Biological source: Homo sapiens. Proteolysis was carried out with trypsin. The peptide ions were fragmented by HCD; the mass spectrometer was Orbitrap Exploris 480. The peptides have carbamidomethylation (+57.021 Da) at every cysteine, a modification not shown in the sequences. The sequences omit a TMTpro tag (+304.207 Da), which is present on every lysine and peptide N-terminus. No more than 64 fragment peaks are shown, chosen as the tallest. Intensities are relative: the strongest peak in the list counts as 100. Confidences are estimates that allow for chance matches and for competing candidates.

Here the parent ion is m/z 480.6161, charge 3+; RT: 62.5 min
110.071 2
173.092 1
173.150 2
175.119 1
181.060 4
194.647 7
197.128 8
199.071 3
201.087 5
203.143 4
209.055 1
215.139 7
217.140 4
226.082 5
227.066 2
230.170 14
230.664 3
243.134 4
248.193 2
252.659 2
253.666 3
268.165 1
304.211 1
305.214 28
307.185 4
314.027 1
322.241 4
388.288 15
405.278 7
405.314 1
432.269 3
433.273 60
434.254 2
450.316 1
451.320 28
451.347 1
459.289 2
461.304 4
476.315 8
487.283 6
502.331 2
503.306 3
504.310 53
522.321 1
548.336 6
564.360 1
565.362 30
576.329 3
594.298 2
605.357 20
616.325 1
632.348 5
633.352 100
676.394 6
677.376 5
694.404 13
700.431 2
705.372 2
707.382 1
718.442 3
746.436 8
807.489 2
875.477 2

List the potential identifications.
QAEIENK [almost certain, 99%]

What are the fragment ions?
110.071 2 ?
173.092 1 int. AE-CO
173.150 2 ?
175.119 1 ?
181.060 4 ?
194.647 7 ?
197.128 8 ?
199.071 3 ?
201.087 5 int. AE
203.143 4 ?
209.055 1 ?
215.139 7 int. EI-CO
217.140 4 ?
226.082 5 ?
227.066 2 ?
230.170 14 ?
230.664 3 ?
243.134 4 int. EI
248.193 2 ?
252.659 2 ?
253.666 3 ?
268.165 1 ?
304.211 1 ?
305.214 28 intact tag
307.185 4 ?
314.027 1 ?
322.241 4 ?
388.288 15 ?
405.278 7 a1+
405.314 1 ?
432.269 3 ?
433.273 60 b1+
434.254 2 ?
450.316 1 ?
451.320 28 y1+
451.347 1 ?
459.289 2 ?
461.304 4 ?
476.315 8 a2+
487.283 6 b2-NH3+
502.331 2 ?
503.306 3 ?
504.310 53 b2+
522.321 1 ?
548.336 6 y2-NH3+
564.360 1 ?
565.362 30 y2+
576.329 3 ?
594.298 2 ?
605.357 20 a3+
616.325 1 b3-NH3+
632.348 5 ?
633.352 100 b3+
676.394 6 y3-H2O+
677.376 5 y3-NH3+
694.404 13 y3+
700.431 2 ?
705.372 2 ?
707.382 1 ?
718.442 3 a4+
746.436 8 b4+
807.489 2 y4+
875.477 2 b5+

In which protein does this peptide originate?
Paralemmin-1 (PALM, O75781), residues 25 to 31.